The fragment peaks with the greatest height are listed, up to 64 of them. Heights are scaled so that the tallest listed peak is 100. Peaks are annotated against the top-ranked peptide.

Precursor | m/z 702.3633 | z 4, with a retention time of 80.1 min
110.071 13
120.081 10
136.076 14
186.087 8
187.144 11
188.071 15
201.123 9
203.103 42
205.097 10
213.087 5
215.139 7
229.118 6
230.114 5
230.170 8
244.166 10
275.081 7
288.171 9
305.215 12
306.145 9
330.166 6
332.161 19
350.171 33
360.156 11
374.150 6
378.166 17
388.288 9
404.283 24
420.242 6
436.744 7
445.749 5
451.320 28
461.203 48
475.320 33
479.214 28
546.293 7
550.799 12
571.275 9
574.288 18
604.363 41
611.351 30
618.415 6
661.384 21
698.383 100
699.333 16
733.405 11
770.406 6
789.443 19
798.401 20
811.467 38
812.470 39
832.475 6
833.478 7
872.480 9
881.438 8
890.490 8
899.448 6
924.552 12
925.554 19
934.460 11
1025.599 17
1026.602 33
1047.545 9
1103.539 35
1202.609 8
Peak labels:
205.097 → y1 +W
306.145 → y2 +T
1103.539 → y10
1202.609 → y11 +V
404.283 → b1 +(+304.21)-V
475.320 → b2 +A
604.363 → b3 +E
661.384 → b4 +G
789.443 → b5 +Q
890.490 → b6 +T
872.480 → b6-H2O
330.166 → TLD internal
374.150 → NC(+57.02)V internal
571.275 → PGHAHA internal
110.071 → immonium H
305.215 → intact tag
Interpretation: (+304.21)-VAEGQTLDLNC(+57.02)VVPGHAHAQVTW
Est. probability: 90%
Modifications: a TMTpro tag on the N-terminus and carbamidomethylation on C11
Mass error: +1.7 ppm
Backbone bonds with an ion: 10 of 22
Taxon: Mus musculus
Cleavage: one end was not made by the enzyme
Order not fixed by the main ion series: L7-V12, P14-V21

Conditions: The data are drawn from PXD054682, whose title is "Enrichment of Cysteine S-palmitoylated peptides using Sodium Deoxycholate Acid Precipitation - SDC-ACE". Organisms in this study: Acyrthosiphon pisum and Mus musculus. The sample: material: tissue membrane protein fraction (pooled TMT mix of six tissues); tmt channels: kidney, heart, brain, liver, brown adipose tissue, white adipose tissue (2 replicates each), tissue mixture; extract: SDC-ACE enriched de-palmitoylated peptides; method: TMTpro labelling, high pH RP fractionation, Orbitrap Exploris 480, HCD; fraction: high pH fraction 05. Protein cleavage by trypsin. Fragmented using HCD.